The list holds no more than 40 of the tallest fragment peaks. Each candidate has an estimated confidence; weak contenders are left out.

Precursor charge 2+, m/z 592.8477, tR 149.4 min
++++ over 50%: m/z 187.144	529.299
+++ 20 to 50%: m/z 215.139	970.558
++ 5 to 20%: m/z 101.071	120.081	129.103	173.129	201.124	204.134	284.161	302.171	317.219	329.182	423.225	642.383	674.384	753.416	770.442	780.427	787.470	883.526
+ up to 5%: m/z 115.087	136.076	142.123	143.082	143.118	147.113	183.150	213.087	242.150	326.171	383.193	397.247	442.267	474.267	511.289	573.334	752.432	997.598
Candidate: TISLQIPDLGK, near certain, 99%
PTMs: none
Theoretical neutral mass: 1183.6812 Da
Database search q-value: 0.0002
Protein: tRNA (adenine(58)-N(1))-methyltransferase catalytic subunit TRMT61A (TRMT61A, F1NZ19)
Protein positions: 242-252
Neutral mass: 1183.681 Da
Order not shown by the fragments: T1-I2, P7-D8
Matched peaks: 187.144 [a2+] | 529.299 [y5+] | 970.558 [y9+] | 215.139 [b2+] | 642.383 [y6+] | 329.182 [SLQ internal] | 173.129 [IS-CO internal] | 101.071 [immonium Q] | 317.219 [y3+] | 284.161 [b3-H2O+] | 770.442 [y7+] | 753.416 [y7-NH3+] | 302.171 [b3+] | 201.124 [IS internal] | 883.526 [y8+] | 129.103 [y1-H2O+] | 204.134 [y2+] | 326.171 [IPD internal] | 242.150 [LQ internal] | 213.087 [PD internal] | 442.267 [y8++] | 511.289 [y5-H2O+] | 147.113 [y1+] | 397.247 [b4-H2O+] | 752.432 [y7-H2O+] | 383.193 [PDLG internal]
Probably co-isolated: AASKPPLDPIITVEGLR (3+, m/z 593.01): 143.082 [b2+] | 474.267 [y4+] | 573.334 [y5+] | 674.384 [y6+] | 780.427 [b8+] | 787.470 [y7+]

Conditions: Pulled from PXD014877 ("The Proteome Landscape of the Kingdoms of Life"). Experimental condition: organism: Gallus gallus; fraction: high-pH fraction 7. Protease used: trypsin. The spectra come from Q Exactive, and fragmentation was by HCD.